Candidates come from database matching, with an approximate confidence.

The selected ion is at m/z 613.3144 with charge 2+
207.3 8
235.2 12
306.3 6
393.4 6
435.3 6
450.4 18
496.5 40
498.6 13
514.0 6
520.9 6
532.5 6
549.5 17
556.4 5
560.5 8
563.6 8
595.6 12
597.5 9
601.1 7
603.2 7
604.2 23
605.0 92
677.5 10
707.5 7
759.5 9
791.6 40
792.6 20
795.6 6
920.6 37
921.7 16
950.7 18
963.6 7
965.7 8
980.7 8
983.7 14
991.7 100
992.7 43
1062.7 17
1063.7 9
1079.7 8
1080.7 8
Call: YAAENNLGFVK (confident, 99%)
Molecular formula: C56H84N14O17
Share of listed intensity explained: 67%
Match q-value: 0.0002
From protein: Photosystem II reaction center Psb28 protein (SELMODRAFT_108203, D8R5B3)
Measured neutral mass: 1224.614 Da
Order not fixed by the main ion series: none
Explained peaks: 991.7 y9 | 992.7 y9 13C | 791.6 y7 | 496.5 y9 2+ | 920.6 y8 | 604.2 p-H2O 2+ | 792.6 y7 13C | 450.4 y4 | 549.5 b5 | 1062.7 y10 | 921.7 y8 13C | 235.2 b2 | 677.5 y6 | 1063.7 y10 13C | 759.5 b7-NH3 | 1079.7 b10 | 563.6 y5 | 207.3 a2 | 980.7 b9 | 963.6 b9-NH3 | 435.3 b4 | 306.3 b3 | 393.4 y3

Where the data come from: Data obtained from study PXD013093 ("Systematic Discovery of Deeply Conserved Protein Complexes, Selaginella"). Species of origin: Selaginella moellendorffii. Native extract in Tris/NaCl/NP40 buffer; SEC or triple-column ion exchange (PolyWax, PolyWax, PolyCAT) HPLC fractionation; SP3 or ultrafiltration buffer exchange, reduction/alkylation, trypsin digest, C18 desalting; 75 min data-dependent LC-MS/MS on Orbitrap Fusion/Lumos. Recorded for this sample: run type: fraction series; material: green tissue; extract: native protein extract, size exclusion chromatography; fraction: SEC fraction 05. Digestion protease: trypsin. The instrument used was Orbitrap Fusion Lumos. The fragment scans are low resolution (about ±0.5 m/z).